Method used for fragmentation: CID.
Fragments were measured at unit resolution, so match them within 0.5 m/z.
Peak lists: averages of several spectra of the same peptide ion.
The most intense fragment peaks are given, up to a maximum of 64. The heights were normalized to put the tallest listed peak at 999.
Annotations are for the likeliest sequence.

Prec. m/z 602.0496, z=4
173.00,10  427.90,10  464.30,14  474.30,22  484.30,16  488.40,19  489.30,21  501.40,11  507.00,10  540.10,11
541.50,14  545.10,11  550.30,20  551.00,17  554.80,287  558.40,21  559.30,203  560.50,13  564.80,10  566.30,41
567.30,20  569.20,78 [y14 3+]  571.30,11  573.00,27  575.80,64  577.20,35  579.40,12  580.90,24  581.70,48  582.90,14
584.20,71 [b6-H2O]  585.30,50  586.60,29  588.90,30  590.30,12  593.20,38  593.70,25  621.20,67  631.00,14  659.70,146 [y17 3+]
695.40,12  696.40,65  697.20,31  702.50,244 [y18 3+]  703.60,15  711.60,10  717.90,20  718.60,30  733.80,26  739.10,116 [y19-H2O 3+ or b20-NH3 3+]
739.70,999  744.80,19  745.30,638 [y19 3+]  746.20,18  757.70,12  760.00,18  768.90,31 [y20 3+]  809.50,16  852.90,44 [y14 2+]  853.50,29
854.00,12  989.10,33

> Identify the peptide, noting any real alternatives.
TAQEDGVSVEEVLM(+15.99)HHPELLR
Confidence in the match: 99%
Could also be: -

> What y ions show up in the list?
y14, y17, y18, y19 and y20.

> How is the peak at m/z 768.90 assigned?
That's y20 3+ at m/z 768.90, in other words the last 20 residues (AQEDGVSVEEVLMHHPELLR), charge 3+.

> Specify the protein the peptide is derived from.
Meiotically up-regulated gene 143 protein (mug143, P87133), residues 75 to 95.